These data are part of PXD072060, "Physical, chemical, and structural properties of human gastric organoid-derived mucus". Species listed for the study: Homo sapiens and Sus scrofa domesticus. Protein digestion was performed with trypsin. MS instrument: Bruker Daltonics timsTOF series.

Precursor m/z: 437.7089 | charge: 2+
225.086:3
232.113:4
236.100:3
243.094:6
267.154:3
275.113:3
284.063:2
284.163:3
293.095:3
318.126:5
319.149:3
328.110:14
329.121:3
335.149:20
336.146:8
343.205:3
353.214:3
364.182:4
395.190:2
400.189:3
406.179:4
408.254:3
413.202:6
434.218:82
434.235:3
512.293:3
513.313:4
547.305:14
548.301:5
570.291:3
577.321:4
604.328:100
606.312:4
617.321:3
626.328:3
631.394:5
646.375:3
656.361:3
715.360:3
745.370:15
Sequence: [Gln->pyro-Glu]-QESLVC[Carbamidomethyl]R
Assignment confidence: 80%
Precursor neutral mass: 873.403 Da
Fragment assignments:
225.086:3 = unassigned
232.113:4 = unassigned
236.100:3 = unassigned
243.094:6 = unassigned
267.154:3 = unassigned
275.113:3 = unassigned
284.063:2 = unassigned
284.163:3 = unassigned
293.095:3 = unassigned
318.126:5 = y2-NH3
319.149:3 = unassigned
328.110:14 = b3
329.121:3 = unassigned
335.149:20 = y2
336.146:8 = unassigned
343.205:3 = unassigned
353.214:3 = unassigned
364.182:4 = unassigned
395.190:2 = unassigned
400.189:3 = unassigned
406.179:4 = unassigned
408.254:3 = unassigned
413.202:6 = unassigned
434.218:82 = y3
434.235:3 = unassigned
512.293:3 = unassigned
513.313:4 = unassigned
547.305:14 = y4
548.301:5 = unassigned
570.291:3 = unassigned
577.321:4 = unassigned
604.328:100 = unassigned
606.312:4 = unassigned
617.321:3 = unassigned
626.328:3 = unassigned
631.394:5 = unassigned
646.375:3 = unassigned
656.361:3 = unassigned
715.360:3 = unassigned
745.370:15 = y6-H2O